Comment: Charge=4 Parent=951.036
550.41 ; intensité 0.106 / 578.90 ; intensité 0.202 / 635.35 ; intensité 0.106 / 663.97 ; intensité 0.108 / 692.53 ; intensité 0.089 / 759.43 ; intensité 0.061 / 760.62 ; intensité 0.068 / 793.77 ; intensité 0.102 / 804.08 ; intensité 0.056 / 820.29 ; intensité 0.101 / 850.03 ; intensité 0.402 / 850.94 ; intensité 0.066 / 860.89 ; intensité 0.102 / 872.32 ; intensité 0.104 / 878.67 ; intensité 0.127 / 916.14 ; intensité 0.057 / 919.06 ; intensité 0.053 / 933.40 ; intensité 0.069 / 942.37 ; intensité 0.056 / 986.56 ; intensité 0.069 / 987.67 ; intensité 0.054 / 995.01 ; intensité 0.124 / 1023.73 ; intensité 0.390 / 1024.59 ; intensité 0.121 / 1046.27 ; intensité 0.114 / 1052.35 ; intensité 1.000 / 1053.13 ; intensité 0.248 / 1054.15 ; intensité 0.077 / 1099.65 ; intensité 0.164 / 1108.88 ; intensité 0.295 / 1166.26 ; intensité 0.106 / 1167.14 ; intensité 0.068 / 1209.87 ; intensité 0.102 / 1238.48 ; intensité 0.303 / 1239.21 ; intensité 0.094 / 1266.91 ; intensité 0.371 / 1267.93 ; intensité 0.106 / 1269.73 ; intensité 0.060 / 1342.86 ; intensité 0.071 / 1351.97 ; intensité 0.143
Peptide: [TMT6plex]-TITDVINIGIGGSDLGPLMVTE[Methyl]ALK[TMT6plex]PYSSGGPR (confidence 40%); else anything else (confidence 60%)
Precursor neutral mass: 3800.115 Da
Fragment assignments:
550.41 ; intensité 0.106 = b8 2+ / 578.90 ; intensité 0.202 = b9 2+ / 635.35 ; intensité 0.106 = b10 2+ / 663.97 ; intensité 0.108 = b11 2+ / 692.53 ; intensité 0.089 = b12 2+ / 759.43 ; intensité 0.061 = b5 / 760.62 ; intensité 0.068 = ? / 793.77 ; intensité 0.102 = ? / 804.08 ; intensité 0.056 = ? / 820.29 ; intensité 0.101 = y8 / 850.03 ; intensité 0.402 = b15 2+ / 850.94 ; intensité 0.066 = ? / 860.89 ; intensité 0.102 = ? / 872.32 ; intensité 0.104 = b6 / 878.67 ; intensité 0.127 = b16 2+ / 916.14 ; intensité 0.057 = ? / 919.06 ; intensité 0.053 = ? / 933.40 ; intensité 0.069 = ? / 942.37 ; intensité 0.056 = ? / 986.56 ; intensité 0.069 = b7 / 987.67 ; intensité 0.054 = b7 iso1 / 995.01 ; intensité 0.124 = ? / 1023.73 ; intensité 0.390 = y17 2+ / 1024.59 ; intensité 0.121 = ? / 1046.27 ; intensité 0.114 = ? / 1052.35 ; intensité 1.000 = y18 2+ / 1053.13 ; intensité 0.248 = ? / 1054.15 ; intensité 0.077 = ? / 1099.65 ; intensité 0.164 = b8 / 1108.88 ; intensité 0.295 = y19 2+ / 1166.26 ; intensité 0.106 = y20 2+ / 1167.14 ; intensité 0.068 = ? / 1209.87 ; intensité 0.102 = y21 2+ / 1238.48 ; intensité 0.303 = y22 2+ / 1239.21 ; intensité 0.094 = ? / 1266.91 ; intensité 0.371 = y23 2+ / 1267.93 ; intensité 0.106 = ? / 1269.73 ; intensité 0.060 = b10 / 1342.86 ; intensité 0.071 = y25-H2O 2+ / 1351.97 ; intensité 0.143 = y25 2+

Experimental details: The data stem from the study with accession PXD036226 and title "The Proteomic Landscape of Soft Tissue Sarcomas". The biological material was derived from Homo sapiens. FFPE deparaffinisation, heat lysis, FASP trypsin digestion, TMT 11-plex labelling with pooled reference (131C), high-pH reversed-phase fractionation into 10 fractions, nanoLC on C18 50 cm, Orbitrap Fusion Lumos SPS-MS3. Sample details: material: formalin-fixed paraffin-embedded tumour tissue; clinical group: soft tissue sarcoma; mixed: 10 sarcoma patient samples plus pooled reference; fraction: high-pH fraction 05. Enzyme: trypsin. Spectra were recorded on Orbitrap Fusion Lumos using CID fragmentation. Expect fragment mass errors of up to 0.5 m/z.